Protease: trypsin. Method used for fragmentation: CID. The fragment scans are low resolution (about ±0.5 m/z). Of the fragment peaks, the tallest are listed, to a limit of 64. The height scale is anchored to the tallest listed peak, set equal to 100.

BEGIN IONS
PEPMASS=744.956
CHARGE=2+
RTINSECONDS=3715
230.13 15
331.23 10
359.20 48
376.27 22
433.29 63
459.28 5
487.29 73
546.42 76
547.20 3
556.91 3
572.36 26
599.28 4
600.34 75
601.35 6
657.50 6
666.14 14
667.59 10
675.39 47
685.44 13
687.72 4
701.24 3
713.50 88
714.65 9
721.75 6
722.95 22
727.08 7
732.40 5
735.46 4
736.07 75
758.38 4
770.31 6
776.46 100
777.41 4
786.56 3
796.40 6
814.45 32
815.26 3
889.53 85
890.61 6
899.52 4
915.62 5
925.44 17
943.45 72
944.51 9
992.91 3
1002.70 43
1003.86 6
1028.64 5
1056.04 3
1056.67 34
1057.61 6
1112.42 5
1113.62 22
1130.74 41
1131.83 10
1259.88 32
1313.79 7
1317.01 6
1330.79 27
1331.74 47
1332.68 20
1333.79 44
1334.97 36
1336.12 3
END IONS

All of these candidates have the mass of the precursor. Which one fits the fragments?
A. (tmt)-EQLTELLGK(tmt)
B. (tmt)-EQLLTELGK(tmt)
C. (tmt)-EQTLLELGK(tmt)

Candidate B. A count of matched b and y ions gives 13 for A, 16 for B and 13 for C.

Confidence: confident, 99%
Identified fragments: 331.23 a1; 359.20 b1; 376.27 y1; 433.29 y2; 459.28 a2; 487.29 b2; 546.42 y3; 556.91 y8-H2O++; 572.36 a3; 600.34 b3; 601.35 b3 iso1; 657.50 y4-H2O; 675.39 y4; 685.44 a4; 713.50 b4; 714.65 b4 iso1; 736.07 precursor-H2O++; 758.38 y5-H2O; 776.46 y5; 777.41 y5 iso1; 786.56 a5; 796.40 b5-H2O; 814.45 b5; 815.26 b5 iso1; 889.53 y6; 890.61 y6 iso1; 915.62 a6; 925.44 b6-H2O; 943.45 b6; 944.51 b6 iso1; 1002.70 y7; 1003.86 y7 iso1; 1028.64 a7; 1056.67 b7; 1057.61 b7 iso1; 1113.62 b8; 1130.74 y8; 1131.83 y8 iso1